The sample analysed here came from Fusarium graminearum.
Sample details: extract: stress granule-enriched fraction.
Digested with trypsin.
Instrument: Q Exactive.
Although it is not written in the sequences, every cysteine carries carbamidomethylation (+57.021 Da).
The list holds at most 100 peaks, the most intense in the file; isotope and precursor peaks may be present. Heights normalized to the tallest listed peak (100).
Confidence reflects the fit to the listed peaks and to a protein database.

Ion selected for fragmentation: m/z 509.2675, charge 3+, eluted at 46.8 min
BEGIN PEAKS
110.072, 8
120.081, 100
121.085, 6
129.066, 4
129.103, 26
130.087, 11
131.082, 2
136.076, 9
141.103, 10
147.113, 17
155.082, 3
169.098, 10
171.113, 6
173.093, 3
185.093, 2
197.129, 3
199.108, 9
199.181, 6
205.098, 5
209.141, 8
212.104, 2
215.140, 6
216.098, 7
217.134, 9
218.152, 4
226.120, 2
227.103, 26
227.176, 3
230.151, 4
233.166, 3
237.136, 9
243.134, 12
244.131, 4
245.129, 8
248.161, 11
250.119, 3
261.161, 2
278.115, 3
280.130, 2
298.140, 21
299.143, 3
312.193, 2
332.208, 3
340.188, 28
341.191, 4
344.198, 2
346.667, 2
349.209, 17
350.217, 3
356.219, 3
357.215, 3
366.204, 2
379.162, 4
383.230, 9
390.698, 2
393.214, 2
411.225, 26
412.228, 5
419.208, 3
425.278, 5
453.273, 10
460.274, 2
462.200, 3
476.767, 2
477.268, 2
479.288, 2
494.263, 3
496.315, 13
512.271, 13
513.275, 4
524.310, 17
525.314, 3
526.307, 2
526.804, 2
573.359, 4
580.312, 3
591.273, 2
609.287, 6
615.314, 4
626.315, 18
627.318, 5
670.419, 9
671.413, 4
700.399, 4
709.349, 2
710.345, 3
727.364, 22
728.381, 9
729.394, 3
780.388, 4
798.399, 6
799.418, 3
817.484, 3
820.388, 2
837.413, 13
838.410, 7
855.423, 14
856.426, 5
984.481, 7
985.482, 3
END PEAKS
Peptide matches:
- APELIFGATNYTTK - 99%
Mods: none | Elemental formula: C70H108N16O22 | Calculated monoisotopic mass: 1524.7824 Da | Precursor mass error: -1.1 ppm | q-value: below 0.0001 | Taxon: Gibberella zeae | Order not shown by the fragments: A1-P2
What each peak is: [(147.113, "y1"), (248.161, "y2"), (349.209, "y3"), (512.271, "y4"), (626.315, "y5"), (727.364, "y6"), (798.399, "y7"), (855.423, "y8"), (169.098, "b2"), (298.140, "b3"), (411.225, "b4"), (524.310, "b5"), (129.103, "y1-H2O"), (130.087, "y1-NH3"), (230.151, "y2-H2O"), (494.263, "y4-H2O"), (609.287, "y5-NH3"), (709.349, "y6-H2O"), (780.388, "y7-H2O"), (390.698, "y7-H2O²⁺"), (837.413, "y8-H2O"), (419.208, "y8-H2O²⁺"), (984.481, "y9-H2O"), (280.130, "b3-H2O"), (393.214, "b4-H2O"), (141.103, "a2"), (383.230, "a4"), (496.315, "a5"), (129.066, "GA internal"), (155.082, "AT-H2O internal"), (173.093, "AT internal"), (199.108, "PE-CO internal"), (199.181, "LI-CO internal"), (205.098, "FG internal"), (215.140, "EL-CO internal"), (216.098, "TN internal"), (227.103, "PE internal"), (227.176, "LI internal"), (233.166, "IF-CO internal"), (243.134, "EL internal"), (250.119, "NY-CO internal"), (261.161, "IF internal"), (278.115, "NY internal"), (340.188, "PEL internal"), (356.219, "ELI internal"), (379.162, "TNY internal"), (453.273, "PELI internal"), (120.081, "Imm-F"), (136.076, "Imm-Y"), (121.085, "Imm-F+i"), (299.143, "b3+i"), (341.191, "PEL internal+i"), (412.228, "b4+i"), (513.275, "y4+i"), (525.314, "b5+i"), (627.318, "y5+i"), (838.410, "y8-H2O+i"), (856.426, "y8+i"), (985.482, "y9-H2O+i")]